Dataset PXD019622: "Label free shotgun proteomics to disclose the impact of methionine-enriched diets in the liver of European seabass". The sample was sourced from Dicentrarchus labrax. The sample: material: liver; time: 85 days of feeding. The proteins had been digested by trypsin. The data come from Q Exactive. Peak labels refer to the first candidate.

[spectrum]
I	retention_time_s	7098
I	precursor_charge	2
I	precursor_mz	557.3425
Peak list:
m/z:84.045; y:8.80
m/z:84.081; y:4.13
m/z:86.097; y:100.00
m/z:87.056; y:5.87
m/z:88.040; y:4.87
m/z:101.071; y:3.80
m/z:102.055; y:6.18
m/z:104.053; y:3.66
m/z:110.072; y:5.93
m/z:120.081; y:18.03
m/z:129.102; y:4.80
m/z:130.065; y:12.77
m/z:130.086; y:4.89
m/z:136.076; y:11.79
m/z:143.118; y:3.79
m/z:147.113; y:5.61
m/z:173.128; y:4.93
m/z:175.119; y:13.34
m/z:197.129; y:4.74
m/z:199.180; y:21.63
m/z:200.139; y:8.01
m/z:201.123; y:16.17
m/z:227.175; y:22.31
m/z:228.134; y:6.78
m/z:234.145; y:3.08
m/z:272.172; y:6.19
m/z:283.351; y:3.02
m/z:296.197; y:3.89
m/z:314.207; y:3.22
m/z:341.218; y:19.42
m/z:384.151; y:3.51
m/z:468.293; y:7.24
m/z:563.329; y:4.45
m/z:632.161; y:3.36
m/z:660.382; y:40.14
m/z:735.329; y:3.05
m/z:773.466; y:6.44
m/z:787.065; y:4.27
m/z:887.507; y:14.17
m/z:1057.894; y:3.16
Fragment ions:
ion	m/z
y1	175.12
y4	563.33
y5	660.38
y6	773.47
y7	887.51
b2	227.18
b3	341.22
a2	199.18
internal-LN-CO	200.14
internal-LN	228.13
immonium Q-NH3	84.05
immonium L/I	86.10
immonium N	87.06
immonium Q	101.07
immonium F	120.08
Possible identities:
  LLNLPFQIR - very strong, 99%
Modifications: none
Chemical formula: C53H88N14O12
Theoretical neutral mass: 1112.6706 Da
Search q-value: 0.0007
From protein: RNA binding motif protein 12Bb (rbm12bb, A0A8P4K084)
Position in protein: 568-576
Protein's organism: Dicentrarchus labrax
Measured neutral mass: 1112.670 Da